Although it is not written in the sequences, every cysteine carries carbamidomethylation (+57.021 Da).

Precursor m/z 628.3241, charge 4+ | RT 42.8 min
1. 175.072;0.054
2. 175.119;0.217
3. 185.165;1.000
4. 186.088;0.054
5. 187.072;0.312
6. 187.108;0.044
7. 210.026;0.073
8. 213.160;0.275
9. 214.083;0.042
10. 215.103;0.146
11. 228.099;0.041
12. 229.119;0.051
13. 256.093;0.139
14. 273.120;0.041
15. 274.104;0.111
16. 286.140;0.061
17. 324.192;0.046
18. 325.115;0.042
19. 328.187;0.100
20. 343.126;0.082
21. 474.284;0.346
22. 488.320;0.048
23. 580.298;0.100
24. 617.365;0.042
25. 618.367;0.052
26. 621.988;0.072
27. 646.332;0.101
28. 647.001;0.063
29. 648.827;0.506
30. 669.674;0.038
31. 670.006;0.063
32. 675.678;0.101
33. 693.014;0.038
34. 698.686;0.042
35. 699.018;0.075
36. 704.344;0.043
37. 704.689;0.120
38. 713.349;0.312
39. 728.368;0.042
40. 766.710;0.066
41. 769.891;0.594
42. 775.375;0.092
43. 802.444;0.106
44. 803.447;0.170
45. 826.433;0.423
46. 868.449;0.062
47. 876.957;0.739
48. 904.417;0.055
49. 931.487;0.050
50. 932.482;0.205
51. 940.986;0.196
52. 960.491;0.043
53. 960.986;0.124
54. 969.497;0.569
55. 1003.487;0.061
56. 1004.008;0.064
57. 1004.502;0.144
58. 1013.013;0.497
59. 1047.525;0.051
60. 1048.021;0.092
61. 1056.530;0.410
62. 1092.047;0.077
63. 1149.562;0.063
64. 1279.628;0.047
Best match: IVDASSGQTLLEHRVEEGDIWR [confident]
Calculated mass: 2509.2561 Da
Mass error: +4.4 ppm
Share of listed intensity explained: 86%
Cleavages seen: 18 of 21
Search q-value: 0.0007
Protein: Isocitrate dehydrogenase [NADP] (idh, A0A0S4KL79)
Residues: 438-459
Measured neutral mass: 2509.267 Da
Order not shown by the fragments: I1-V2, G18-D19, I20-W21
Fragment assignments:
* 175.072 = int(SS)
* 175.119 = y1
* 185.165 = a2
* 186.088 = int(GQ)
* 187.072 = int(DA)
* 187.108 = int(VD-CO)
* 213.160 = b2
* 215.103 = int(VD)
* 229.119 = int(VE)
* 256.093 = int(DAS-H2O)
* 273.120 = int(SGQ)
* 274.104 = int(DAS)
* 286.140 = int(VDA)
* 328.187 = b3
* 474.284 = y3
* 580.298 = y9^2
* 646.332 = y5
* 648.827 = y10^2
* 675.678 = y17^3
* 704.344 = y11-H2O^2
* 704.689 = y18^3
* 713.349 = y11^2
* 728.368 = y19^3
* 766.710 = y20^3
* 769.891 = y12^2
* 775.375 = y6
* 826.433 = y13^2
* 868.449 = b16^2
* 876.957 = y14^2
* 904.417 = y7
* 940.986 = y15^2
* 960.491 = y16-H2O^2
* 960.986 = y16-NH3^2
* 969.497 = y16^2
* 1003.487 = y8
* 1004.008 = y17-H2O^2
* 1004.502 = y17-NH3^2
* 1013.013 = y17^2
* 1047.525 = y18-H2O^2
* 1048.021 = y18-NH3^2
* 1056.530 = y18^2
* 1092.047 = y19^2
* 1149.562 = y20^2
* 1279.628 = y10-NH3

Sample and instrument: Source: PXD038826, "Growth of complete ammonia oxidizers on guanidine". Taxonomy: Candidatus Nitrospira inopinata. Enzymatic digestion was performed using trypsin. MS2 spectra: HCD, acquired on Q Exactive HF.